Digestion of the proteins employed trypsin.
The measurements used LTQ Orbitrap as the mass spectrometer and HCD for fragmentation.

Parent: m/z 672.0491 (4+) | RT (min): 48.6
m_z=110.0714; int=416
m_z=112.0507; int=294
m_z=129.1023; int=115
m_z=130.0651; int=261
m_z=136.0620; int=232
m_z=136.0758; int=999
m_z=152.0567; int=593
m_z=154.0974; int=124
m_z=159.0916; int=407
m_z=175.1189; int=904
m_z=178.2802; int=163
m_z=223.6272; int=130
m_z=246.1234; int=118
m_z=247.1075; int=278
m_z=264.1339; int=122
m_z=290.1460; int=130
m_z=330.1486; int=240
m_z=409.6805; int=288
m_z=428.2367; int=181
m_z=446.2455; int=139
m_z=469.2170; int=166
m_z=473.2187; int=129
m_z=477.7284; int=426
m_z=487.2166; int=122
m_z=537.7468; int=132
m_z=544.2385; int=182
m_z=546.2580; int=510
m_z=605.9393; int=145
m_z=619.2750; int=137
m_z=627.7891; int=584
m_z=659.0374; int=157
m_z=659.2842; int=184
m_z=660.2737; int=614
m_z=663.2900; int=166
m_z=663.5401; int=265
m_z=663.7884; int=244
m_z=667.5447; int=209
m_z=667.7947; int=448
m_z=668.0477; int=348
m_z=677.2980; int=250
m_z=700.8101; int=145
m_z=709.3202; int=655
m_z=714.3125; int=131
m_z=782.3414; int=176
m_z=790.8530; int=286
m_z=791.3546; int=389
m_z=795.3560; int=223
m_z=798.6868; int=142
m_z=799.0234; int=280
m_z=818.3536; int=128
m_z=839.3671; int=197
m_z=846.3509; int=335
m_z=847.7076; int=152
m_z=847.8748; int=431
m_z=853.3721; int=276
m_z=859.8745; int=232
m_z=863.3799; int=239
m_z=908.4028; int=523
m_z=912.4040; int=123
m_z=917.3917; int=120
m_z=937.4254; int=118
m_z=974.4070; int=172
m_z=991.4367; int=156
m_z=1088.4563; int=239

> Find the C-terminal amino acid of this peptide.
Arginine, i.e. R.

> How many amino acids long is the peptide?
Peptide length = 19 residues.

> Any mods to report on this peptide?
Nope.

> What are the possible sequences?
QYNRDWQNYYYHHQQDRDR (0.99)

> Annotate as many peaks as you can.
110.0714	immonium H
136.0758	immonium Y
159.0916	immonium W
175.1189	y1
223.6272	y3^2
264.1339	a2
290.1460	y2
330.1486	b5-H2O^2
428.2367	y3-H2O
446.2455	y3
469.2170	y7-NH3^2
473.2187	y10^3
477.7284	y7^2
487.2166	b7-H2O^2
537.7468	y8-NH3^2
546.2580	y8^2
619.2750	y9-NH3^2
627.7891	y9^2
659.2842	b5-H2O
660.2737	b5-NH3
667.5447	parent-H2O^4
667.7947	parent-NH3^4
668.0477	parent-NH3^4 isotope
677.2980	b5
700.8101	y10-NH3^2
709.3202	y10^2
782.3414	y11-NH3^2
790.8530	y11^2
791.3546	y11^2 isotope
798.6868	y17^3
799.0234	y17^3 isotope
839.3671	y12-NH3^2
846.3509	b6-NH3
847.8748	y12^2
863.3799	b6
937.4254	y7-NH3
974.4070	b7-NH3
991.4367	b7
1088.4563	b8-NH3

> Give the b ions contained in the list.
b5, b6 and b7.